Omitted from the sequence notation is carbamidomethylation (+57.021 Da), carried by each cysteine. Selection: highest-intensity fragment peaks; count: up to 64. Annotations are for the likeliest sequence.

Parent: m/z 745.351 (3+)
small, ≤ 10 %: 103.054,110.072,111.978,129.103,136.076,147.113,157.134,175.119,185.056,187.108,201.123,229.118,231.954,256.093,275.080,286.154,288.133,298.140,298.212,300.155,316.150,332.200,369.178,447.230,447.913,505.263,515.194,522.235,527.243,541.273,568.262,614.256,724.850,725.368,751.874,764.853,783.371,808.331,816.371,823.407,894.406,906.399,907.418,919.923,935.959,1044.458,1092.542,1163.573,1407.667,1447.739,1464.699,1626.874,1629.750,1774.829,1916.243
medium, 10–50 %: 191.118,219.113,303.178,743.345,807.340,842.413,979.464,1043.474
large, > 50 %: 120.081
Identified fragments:
110.072	Imm-H
120.081	Imm-F
175.119	y1
191.118	a2
201.123	internal-LD-CO
219.113	b2
229.118	internal-LD
286.154	y2-NH3
298.140	internal-LDS-H2O
300.155	internal-ALD
303.178	y2
316.150	internal-LDS
332.200	b3
447.230	b4
522.235	y9²⁺
743.345	y7-CH4SO
764.853	y14²⁺
807.340	y7
842.413	b9-H2O
894.406	y17²⁺
906.399	y8
979.464	y9-CH4SO
1043.474	y9
1464.699	y14-CH4SO
1629.750	y15
Call: FALDSATGPM[Oxidation]ALHVGANM[Oxidation]DQR, probability 99%
Molecular formula: C93H148N28O32S2
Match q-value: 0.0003
Source protein: Flagellin (TPE_2206, S5ZWC7)
Protein positions: 134-154
Neutral mass: 2233.031 Da

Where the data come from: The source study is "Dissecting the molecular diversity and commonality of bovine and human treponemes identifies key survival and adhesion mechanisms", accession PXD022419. The protease used was trypsin. For these measurements the instrument was Q Exactive.